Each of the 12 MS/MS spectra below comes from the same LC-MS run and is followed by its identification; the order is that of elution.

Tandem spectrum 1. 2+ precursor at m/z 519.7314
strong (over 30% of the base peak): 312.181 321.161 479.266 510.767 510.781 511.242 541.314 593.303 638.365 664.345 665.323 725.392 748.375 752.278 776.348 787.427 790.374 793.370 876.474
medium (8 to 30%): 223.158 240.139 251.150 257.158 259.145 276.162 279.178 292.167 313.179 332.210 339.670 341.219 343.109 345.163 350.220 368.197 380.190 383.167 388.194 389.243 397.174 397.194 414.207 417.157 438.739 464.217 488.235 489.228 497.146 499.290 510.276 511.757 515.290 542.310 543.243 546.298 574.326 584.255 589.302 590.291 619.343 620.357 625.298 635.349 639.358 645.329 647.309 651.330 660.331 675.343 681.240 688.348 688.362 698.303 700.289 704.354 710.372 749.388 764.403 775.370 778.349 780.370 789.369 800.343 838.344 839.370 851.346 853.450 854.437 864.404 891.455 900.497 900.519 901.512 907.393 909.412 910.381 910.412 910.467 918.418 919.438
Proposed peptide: C(pam)AQGC(pam)IC(pam)K
How sure: very likely
Chemical formula: C40H71N13O13S3
Intensity explained: 12%
Backbone bonds with an ion: 4 of 7
Neutral mass: 1037.448 Da
Peak labels: 321.161 (y2) | 397.194 (y6 2+) | 665.323 (y5) | 700.289 (b6-H2O) | 776.348 (y6-NH3) | 793.370 (y6) | 864.404 (y7)

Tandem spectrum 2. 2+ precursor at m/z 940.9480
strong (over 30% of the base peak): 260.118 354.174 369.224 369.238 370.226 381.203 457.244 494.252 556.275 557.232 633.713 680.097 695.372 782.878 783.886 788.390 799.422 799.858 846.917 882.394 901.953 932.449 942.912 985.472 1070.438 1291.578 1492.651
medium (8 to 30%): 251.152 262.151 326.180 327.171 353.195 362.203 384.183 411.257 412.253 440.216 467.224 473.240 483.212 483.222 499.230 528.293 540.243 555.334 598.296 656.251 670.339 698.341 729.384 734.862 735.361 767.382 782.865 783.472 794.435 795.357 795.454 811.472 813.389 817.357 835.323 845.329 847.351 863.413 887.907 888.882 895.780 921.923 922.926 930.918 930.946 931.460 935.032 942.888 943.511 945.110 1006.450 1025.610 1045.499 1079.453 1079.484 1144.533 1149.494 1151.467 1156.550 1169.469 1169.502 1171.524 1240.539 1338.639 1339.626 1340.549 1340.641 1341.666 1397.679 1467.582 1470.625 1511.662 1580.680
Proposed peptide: QLNTAIAVSQM(ox)SSGQC(pam)R
How sure: very likely
Chemical formula: C74H129N25O28S2
Intensity explained: 12%
Backbone bonds with an ion: 4 of 16
Neutral mass: 1879.881 Da
Peak labels: 440.216 (b4-NH3) | 457.244 (b4) | 695.372 (b7-NH3) | 783.472 (a8) | 794.435 (b8-NH3) | 811.472 (b8) | 932.449 (parent-NH3 2+) | 1070.438 (y9) | 1156.550 (b11-NH3) | 1169.502 (y10) | 1240.539 (y11)

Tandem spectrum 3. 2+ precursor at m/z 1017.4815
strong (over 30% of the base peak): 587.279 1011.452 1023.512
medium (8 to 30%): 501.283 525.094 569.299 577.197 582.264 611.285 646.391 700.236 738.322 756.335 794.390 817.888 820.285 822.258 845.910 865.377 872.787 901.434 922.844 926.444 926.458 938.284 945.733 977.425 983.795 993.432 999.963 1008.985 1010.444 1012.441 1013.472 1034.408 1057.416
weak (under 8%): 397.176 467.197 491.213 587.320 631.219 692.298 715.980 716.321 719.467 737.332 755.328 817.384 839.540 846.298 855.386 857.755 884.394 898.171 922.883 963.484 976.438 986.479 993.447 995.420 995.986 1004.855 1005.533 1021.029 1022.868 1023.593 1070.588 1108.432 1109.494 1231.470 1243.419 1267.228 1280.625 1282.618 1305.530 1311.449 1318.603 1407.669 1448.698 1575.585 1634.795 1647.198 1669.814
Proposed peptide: GAGSAGPEQQQPPLEPDAER
How sure: very likely
Chemical formula: C84H132N26O33
Intensity explained: 36%
Backbone bonds with an ion: 8 of 19
Neutral mass: 2032.948 Da
Peak labels: 587.279 (y5) | 716.321 (y6) | 737.332 (b9-H2O) | 755.328 (b9) | 817.384 (y14 2+) | 817.888 (y14 2+ iso1) | 845.910 (y15 2+) | 865.377 (b10-H2O) | 926.458 (y8) | 993.432 (b11-H2O) | 1008.985 (parent-NH3 2+) | 1011.452 (b11) | 1023.512 (y9) | 1407.669 (y12)

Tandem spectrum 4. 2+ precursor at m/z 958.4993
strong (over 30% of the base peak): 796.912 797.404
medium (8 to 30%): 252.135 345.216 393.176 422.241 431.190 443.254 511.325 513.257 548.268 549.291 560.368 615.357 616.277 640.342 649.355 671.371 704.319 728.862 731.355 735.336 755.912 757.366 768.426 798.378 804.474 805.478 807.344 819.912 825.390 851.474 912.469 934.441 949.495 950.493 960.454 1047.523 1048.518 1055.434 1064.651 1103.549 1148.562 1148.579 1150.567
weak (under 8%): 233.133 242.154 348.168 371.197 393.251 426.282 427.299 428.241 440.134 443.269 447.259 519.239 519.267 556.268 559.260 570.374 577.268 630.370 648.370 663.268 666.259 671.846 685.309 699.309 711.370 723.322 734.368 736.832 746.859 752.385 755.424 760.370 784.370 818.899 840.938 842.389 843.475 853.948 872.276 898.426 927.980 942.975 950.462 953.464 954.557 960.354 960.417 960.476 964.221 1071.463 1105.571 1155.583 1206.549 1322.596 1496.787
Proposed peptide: (pyro)-QVLPPGTSHFTPPQTPTK
How sure: very likely
Chemical formula: C88H134N22O26
Intensity explained: 19%
Backbone bonds with an ion: 6 of 17
Neutral mass: 1914.984 Da
Peak labels: 345.216 (y3) | 671.371 (y6) | 671.846 (b13 2+) | 768.426 (y7) | 796.912 (y15 2+) | 851.474 (y8-H2O) | 949.495 (parent-H2O 2+) | 1047.523 (b10) | 1148.579 (b11)

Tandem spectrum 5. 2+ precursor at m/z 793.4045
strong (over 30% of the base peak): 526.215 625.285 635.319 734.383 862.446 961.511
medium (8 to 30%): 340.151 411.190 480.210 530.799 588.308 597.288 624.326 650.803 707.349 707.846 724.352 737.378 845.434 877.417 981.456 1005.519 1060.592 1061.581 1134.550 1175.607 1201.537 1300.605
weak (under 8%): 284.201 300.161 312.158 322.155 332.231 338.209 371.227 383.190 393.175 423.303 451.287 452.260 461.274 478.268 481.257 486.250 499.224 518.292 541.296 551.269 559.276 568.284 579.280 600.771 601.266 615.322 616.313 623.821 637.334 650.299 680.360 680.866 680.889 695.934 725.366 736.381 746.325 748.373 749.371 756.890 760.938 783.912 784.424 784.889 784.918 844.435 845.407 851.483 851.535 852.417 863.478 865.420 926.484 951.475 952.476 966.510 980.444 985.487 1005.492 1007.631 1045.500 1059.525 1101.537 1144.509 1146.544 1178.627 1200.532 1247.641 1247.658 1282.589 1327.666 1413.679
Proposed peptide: (pyro)-QDLADVVQVC(pam)EGKK
How sure: near certain
Chemical formula: C67H112N18O24S
Intensity explained: 60%
Backbone bonds with an ion: 10 of 13
Neutral mass: 1584.794 Da
Peak labels: 312.158 (a3) | 332.231 (y3) | 340.151 (b3) | 383.190 (a4) | 393.175 (b4-H2O) | 411.190 (b4) | 461.274 (y4) | 481.257 (y8 2+) | 526.215 (b5) | 530.799 (y9 2+) | 588.308 (y10 2+) | 597.288 (a6) | 615.322 (y11-NH3 2+) | 623.821 (y11 2+) | 625.285 (b6) | 635.319 (y5) | 680.360 (y12 2+) | 680.866 (y12 2+ iso1) | 724.352 (b7) | 734.383 (y6) | 784.889 (parent-NH3 2+) | 844.435 (y7-H2O) | 845.407 (y7-NH3) | 852.417 (b8) | 862.446 (y7) | 951.475 (b9) | 952.476 (b9 iso1) | 961.511 (y8) | 1060.592 (y9) | 1175.607 (y10)
Likely also present: AVLVGYDEHFSFAK (2+, m/z 791.91): 736.381 (y6) | 865.420 (y7) | 980.444 (y8) | 1200.532 (y10)

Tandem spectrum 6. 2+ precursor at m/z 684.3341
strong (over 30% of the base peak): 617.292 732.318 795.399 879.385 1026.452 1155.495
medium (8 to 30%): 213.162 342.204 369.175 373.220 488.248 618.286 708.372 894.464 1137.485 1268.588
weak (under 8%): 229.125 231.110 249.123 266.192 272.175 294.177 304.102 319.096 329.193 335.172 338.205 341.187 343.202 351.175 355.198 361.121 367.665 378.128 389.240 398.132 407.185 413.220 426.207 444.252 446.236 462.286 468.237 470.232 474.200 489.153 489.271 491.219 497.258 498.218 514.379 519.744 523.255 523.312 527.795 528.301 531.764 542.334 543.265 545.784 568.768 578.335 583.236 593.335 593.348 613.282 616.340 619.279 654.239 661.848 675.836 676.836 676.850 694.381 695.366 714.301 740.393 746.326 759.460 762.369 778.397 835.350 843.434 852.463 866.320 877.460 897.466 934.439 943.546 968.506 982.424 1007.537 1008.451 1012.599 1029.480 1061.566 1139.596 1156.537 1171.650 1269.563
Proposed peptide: GEC(pam)IVSDFTIGR
How sure: very likely
Chemical formula: C58H94N16O20S
Intensity explained: 9%
Backbone bonds with an ion: 5 of 11
Neutral mass: 1366.654 Da
Peak labels: 361.121 (b3) | 474.200 (b4) | 593.335 (y5) | 708.372 (y6) | 795.399 (y7) | 894.464 (y8) | 1007.537 (y9)

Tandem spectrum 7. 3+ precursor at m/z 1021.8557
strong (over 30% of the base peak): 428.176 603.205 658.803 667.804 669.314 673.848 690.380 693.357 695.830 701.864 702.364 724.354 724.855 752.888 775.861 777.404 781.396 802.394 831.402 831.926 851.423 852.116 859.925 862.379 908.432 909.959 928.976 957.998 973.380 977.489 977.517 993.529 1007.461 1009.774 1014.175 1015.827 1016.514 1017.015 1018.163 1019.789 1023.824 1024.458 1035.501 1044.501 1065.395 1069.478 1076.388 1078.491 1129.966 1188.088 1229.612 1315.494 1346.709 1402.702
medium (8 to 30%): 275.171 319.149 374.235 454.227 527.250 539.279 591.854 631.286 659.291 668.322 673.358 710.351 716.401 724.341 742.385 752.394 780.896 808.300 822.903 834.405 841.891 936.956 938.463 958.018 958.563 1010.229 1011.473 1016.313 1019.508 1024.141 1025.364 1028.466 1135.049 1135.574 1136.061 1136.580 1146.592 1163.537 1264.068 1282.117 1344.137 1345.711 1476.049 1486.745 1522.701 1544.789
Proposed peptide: QQHEQLNEAAQGILTGPGDVSLSTSQVQK
How sure: near certain
Chemical formula: C128H211N39O48
Intensity explained: 35%
Backbone bonds with an ion: 14 of 28
Neutral mass: 3062.545 Da
Peak labels: 275.171 (y2) | 374.235 (y3) | 658.803 (b12-H2O 2+) | 659.291 (b12-NH3 2+) | 667.804 (b12 2+) | 673.358 (y13 2+) | 690.380 (y6) | 693.357 (y14-NH3 2+) | 701.864 (y14 2+) | 702.364 (y14 2+ iso1) | 724.354 (b13 2+) | 724.855 (b13 2+ iso1) | 752.394 (y15 2+) | 777.404 (y7) | 780.896 (b14 2+) | 822.903 (b15-NH3 2+) | 831.402 (b15 2+) | 851.423 (b16-NH3 2+) | 859.925 (b16 2+) | 936.956 (b18 2+) | 958.018 (y19 2+) | 977.517 (y9) | 993.529 (y20 2+) | 1007.461 (b8) | 1015.827 (parent-H2O 3+) | 1035.501 (b20-NH3 2+) | 1078.491 (b9) | 1135.049 (b22-H2O 2+) | 1135.574 (b22-NH3 2+) | 1229.612 (b24-NH3 2+) | 1345.711 (y13) | 1402.702 (y14) | 1486.745 (y15-NH3)

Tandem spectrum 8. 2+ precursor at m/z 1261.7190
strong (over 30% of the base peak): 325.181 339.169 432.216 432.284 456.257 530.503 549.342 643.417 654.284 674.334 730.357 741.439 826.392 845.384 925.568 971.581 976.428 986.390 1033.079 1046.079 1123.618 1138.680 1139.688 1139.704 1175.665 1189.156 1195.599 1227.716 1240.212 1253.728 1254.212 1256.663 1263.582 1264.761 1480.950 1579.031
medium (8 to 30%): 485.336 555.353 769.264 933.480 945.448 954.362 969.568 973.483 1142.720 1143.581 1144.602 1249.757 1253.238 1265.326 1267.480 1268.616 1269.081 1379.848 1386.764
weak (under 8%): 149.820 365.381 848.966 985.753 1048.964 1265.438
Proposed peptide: TAAC(pam)LAAGNTVVIKPAQVTPLTALK
How sure: very likely
Chemical formula: C112H196N30O33S
Intensity explained: 25%
Backbone bonds with an ion: 8 of 24
Neutral mass: 2521.423 Da
Peak labels: 432.284 (y4) | 730.357 (b8) | 826.392 (b9-H2O) | 925.568 (y18 2+) | 945.448 (b10) | 1046.079 (b21 2+) | 1123.618 (b23-NH3 2+) | 1138.680 (y11) | 1143.581 (b12) | 1175.665 (y23 2+) | 1249.757 (y12-NH3) | 1256.663 (b13) | 1379.848 (y13)

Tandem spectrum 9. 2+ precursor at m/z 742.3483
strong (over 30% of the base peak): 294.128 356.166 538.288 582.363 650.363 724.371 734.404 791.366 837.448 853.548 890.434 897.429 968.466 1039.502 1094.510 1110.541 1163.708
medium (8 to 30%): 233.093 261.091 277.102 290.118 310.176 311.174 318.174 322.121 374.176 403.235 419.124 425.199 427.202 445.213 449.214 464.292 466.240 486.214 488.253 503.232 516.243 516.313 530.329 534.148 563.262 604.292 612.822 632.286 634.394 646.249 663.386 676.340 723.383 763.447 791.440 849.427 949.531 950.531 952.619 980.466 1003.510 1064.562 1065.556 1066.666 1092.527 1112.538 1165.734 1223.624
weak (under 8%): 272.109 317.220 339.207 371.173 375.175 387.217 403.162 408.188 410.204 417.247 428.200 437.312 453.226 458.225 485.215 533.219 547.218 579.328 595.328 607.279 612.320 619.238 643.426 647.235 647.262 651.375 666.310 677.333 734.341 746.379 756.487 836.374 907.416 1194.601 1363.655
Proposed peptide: EMLAAAC(pam)QMFLGK
How sure: very likely
Chemical formula: C64H106N16O18S3
Intensity explained: 24%
Backbone bonds with an ion: 9 of 12
Neutral mass: 1482.682 Da
Peak labels: 233.093 (a2) | 261.091 (b2) | 317.220 (y3) | 356.166 (b3-H2O) | 374.176 (b3) | 427.202 (b4-H2O) | 445.213 (b4) | 449.214 (y7 2+) | 464.292 (y4) | 488.253 (a5) | 516.243 (b5) | 595.328 (y5) | 612.320 (y11 2+) | 612.822 (y11 2+ iso1) | 723.383 (y6) | 897.429 (y7) | 968.466 (y8) | 1039.502 (y9) | 1110.541 (y10) | 1223.624 (y11)

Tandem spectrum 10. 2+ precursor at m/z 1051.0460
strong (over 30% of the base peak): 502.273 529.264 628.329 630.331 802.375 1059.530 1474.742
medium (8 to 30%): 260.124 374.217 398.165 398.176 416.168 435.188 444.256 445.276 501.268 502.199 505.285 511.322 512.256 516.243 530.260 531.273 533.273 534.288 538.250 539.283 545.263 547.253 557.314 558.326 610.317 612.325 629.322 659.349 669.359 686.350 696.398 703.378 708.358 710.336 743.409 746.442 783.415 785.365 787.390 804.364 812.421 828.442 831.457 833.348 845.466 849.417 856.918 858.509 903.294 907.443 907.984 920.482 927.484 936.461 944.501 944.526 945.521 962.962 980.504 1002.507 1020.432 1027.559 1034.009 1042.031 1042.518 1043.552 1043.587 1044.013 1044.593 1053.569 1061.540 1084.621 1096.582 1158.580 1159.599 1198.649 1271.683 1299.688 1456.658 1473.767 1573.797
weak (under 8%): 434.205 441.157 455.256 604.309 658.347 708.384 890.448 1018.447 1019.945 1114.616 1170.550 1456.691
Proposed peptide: DATQLVC(pam)TDLNLLQQQAR
How sure: near certain
Chemical formula: C87H149N27O31S
Intensity explained: 30%
Backbone bonds with an ion: 9 of 17
Neutral mass: 2100.077 Da
Peak labels: 260.124 (a3) | 374.217 (y3) | 398.165 (b4-H2O) | 501.268 (a5) | 502.273 (y4) | 529.264 (b5) | 610.317 (b6-H2O) | 628.329 (b6) | 630.331 (y5) | 743.409 (y6) | 802.375 (b7) | 1018.447 (b9) | 1042.031 (parent-H2O 2+) | 1042.518 (parent-NH3 2+) | 1198.649 (y10) | 1299.688 (y11)

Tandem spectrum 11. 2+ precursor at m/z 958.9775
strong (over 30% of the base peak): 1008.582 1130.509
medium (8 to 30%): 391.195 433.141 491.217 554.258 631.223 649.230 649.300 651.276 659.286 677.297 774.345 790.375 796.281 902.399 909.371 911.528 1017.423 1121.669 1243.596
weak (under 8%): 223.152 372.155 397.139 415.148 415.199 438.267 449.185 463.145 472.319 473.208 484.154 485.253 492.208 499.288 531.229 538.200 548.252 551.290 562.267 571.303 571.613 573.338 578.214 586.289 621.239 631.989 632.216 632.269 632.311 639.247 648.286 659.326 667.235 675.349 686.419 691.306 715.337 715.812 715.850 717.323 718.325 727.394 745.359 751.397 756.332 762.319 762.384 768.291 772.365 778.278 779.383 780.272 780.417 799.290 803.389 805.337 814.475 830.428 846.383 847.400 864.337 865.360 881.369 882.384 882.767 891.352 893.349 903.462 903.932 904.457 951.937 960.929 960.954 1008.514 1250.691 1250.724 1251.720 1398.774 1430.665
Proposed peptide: EEC(pam)SFELPPGALDGLLR
How sure: near certain
Chemical formula: C84H133N21O28S
Intensity explained: 36%
Backbone bonds with an ion: 8 of 16
Neutral mass: 1915.940 Da
Peak labels: 433.141 (b3) | 538.200 (EC(pam)SF internal) | 573.338 (y5) | 639.247 (a5) | 649.230 (b5-H2O) | 667.235 (b5) | 686.419 (y6) | 768.291 (a6) | 778.278 (b6-H2O) | 796.281 (b6) | 814.475 (y8) | 881.369 (a7) | 891.352 (b7-H2O) | 909.371 (b7) | 911.528 (y9) | 1008.582 (y10) | 1121.669 (y11) | 1250.724 (y12) | 1251.720 (y12 iso1)

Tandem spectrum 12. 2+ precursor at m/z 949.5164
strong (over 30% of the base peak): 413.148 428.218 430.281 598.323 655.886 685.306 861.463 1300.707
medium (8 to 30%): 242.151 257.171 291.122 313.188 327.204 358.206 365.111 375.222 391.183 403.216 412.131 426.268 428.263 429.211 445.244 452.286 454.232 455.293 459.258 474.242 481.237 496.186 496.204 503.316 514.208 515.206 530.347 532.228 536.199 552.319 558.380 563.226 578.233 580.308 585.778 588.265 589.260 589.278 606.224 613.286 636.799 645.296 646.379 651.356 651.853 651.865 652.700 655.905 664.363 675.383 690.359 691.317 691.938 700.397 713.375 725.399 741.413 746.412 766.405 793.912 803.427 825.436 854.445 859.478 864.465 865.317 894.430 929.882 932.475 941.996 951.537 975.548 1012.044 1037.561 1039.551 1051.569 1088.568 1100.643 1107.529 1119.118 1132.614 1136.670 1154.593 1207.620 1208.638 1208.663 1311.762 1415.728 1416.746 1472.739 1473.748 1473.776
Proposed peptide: (pyro)-QTFIDPLQLLQDKDLK
How sure: very likely
Chemical formula: C87H140N20O27
Intensity explained: 11%
Backbone bonds with an ion: 7 of 15
Neutral mass: 1897.018 Da
Peak labels: 375.222 (y3) | 503.316 (y4) | 588.265 (b5) | 655.886 (y11 2+) | 685.306 (b6) | 746.412 (y6) | 859.478 (y7) | 1039.551 (b9) | 1100.643 (y9)

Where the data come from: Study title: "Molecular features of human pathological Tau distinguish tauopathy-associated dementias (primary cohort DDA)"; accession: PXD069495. Source organism: Homo sapiens. Recorded for this sample: material: cerebral cortex; clinical group: chronic traumatic encephalopathy; extract: sarkosyl-insoluble fraction. Cleaved with trypsin. Acquisition instrument: timsTOF Pro.